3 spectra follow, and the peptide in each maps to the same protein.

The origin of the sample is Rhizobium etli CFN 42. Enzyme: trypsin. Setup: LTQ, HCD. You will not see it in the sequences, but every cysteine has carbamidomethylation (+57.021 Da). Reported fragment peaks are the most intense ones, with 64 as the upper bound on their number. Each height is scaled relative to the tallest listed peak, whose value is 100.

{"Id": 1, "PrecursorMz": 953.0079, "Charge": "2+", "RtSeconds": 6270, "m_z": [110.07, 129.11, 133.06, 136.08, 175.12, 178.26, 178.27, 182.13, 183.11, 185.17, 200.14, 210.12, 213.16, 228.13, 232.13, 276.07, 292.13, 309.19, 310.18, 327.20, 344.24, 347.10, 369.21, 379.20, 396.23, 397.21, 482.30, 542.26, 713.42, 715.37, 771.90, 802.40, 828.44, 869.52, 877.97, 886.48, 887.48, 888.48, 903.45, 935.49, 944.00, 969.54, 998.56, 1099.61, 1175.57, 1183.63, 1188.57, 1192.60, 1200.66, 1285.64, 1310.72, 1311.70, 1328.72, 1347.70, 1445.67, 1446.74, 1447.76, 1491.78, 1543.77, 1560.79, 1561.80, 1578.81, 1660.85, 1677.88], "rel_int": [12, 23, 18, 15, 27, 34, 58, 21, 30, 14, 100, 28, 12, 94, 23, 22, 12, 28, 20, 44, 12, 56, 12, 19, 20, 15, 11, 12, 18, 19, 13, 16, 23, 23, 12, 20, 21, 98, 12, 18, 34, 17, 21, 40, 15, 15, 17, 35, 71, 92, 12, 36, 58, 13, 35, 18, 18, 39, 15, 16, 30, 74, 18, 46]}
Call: QVVSYQTTERPGTIIVN 99%
Fragment assignments: 133.06 [y1] | 136.08 [immonium Y] | 185.17 [int(IV-CO)] | 200.14 [a2] | 210.12 [b2-H2O] | 213.16 [int(IV)] | 228.13 [b2] | 232.13 [y2] | 292.13 [int(YQ)] | 309.19 [b3-H2O] | 310.18 [b3-NH3] | 327.20 [b3] | 369.21 [int(PGTI)] | 396.23 [b4-H2O] | 397.21 [b4-NH3] | 482.30 [int(PGTII)] | 713.42 [y7] | 771.90 [b14-H2O²⁺] | 828.44 [b15-H2O²⁺] | 869.52 [y8] | 877.97 [b16-H2O²⁺] | 944.00 [parent-H2O²⁺] | 998.56 [y9] | 1099.61 [y10] | 1175.57 [b10-NH3] | 1183.63 [y11-NH3] | 1192.60 [b10] | 1200.66 [y11] | 1310.72 [y12-H2O] | 1311.70 [y12-NH3] | 1328.72 [y12] | 1491.78 [y13] | 1543.77 [b14-NH3] | 1560.79 [b14] | 1561.80 [y14-NH3] | 1578.81 [y14] | 1660.85 [y15-NH3] | 1677.88 [y15]

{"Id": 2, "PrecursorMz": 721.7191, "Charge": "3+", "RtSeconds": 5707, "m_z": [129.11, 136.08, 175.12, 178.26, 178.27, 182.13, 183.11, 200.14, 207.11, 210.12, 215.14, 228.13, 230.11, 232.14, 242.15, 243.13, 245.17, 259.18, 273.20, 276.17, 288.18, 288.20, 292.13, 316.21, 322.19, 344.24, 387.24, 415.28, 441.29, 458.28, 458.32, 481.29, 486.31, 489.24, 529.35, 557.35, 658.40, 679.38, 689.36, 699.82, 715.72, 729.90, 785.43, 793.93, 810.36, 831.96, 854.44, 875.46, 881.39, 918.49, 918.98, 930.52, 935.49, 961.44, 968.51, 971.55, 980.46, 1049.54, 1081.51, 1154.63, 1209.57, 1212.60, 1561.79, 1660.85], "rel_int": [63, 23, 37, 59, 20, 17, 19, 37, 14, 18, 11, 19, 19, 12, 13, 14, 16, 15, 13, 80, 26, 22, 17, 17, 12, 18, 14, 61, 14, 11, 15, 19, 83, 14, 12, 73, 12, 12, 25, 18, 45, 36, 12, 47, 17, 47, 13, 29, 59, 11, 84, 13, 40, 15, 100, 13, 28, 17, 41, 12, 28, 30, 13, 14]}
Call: QVVSYQTTERPGTIIVN(+0.98)TR 95%
Fragment assignments: 136.08 [immonium Y] | 175.12 [y1] | 200.14 [a2] | 210.12 [b2-H2O] | 228.13 [b2] | 276.17 [y2] | 679.38 [y12²⁺] | 715.72 [parent-H2O³⁺] | 729.90 [y13²⁺] | 793.93 [y14²⁺] | 875.46 [y15²⁺] | 918.98 [y16²⁺] | 935.49 [b17-H2O²⁺] | 968.51 [y17²⁺] | 971.55 [y9]

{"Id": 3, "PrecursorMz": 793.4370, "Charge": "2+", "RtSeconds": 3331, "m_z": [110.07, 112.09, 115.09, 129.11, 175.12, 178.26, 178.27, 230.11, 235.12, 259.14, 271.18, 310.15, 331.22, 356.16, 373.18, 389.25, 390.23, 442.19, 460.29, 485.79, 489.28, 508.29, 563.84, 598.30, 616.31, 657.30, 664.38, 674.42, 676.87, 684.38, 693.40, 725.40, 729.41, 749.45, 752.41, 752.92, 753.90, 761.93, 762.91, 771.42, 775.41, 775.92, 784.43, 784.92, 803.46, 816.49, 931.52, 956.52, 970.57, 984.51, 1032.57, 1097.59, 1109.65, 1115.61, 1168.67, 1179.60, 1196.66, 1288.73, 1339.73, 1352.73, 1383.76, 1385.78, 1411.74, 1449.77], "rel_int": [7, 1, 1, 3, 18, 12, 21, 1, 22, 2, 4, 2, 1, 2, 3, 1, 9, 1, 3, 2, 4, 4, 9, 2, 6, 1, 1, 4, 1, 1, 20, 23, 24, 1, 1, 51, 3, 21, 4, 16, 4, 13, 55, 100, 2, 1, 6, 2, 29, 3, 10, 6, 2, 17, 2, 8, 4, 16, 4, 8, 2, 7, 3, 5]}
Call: QTTERPGTIIVNTR 99%
Fragment assignments: 112.09 [immonium R-NH3] | 175.12 [y1] | 230.11 [b2] | 259.14 [y2-NH3] | 373.18 [y3-NH3] | 442.19 [b4-H2O] | 485.79 [y9²⁺] | 489.28 [y4] | 563.84 [y10²⁺] | 598.30 [b5-H2O] | 616.31 [b5] | 729.41 [y13²⁺] | 784.43 [parent-H2O²⁺] | 784.92 [parent-NH3²⁺] | 816.49 [y7] | 956.52 [a9] | 970.57 [y9] | 984.51 [b9] | 1097.59 [b10] | 1109.65 [y10-NH3] | 1168.67 [a11] | 1196.66 [b11] | 1339.73 [y12-NH3] | 1383.76 [a13] | 1411.74 [b13]

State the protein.
Hypothetical conserved protein (RHE_CH00053, Q2KE50).

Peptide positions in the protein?
QVVSYQTTERPGTIIVN (74-90), QVVSYQTTERPGTIIVNTR (74-92), QTTERPGTIIVNTR (79-92).

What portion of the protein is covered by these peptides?
Out of 227 residues, 19; that is 8%.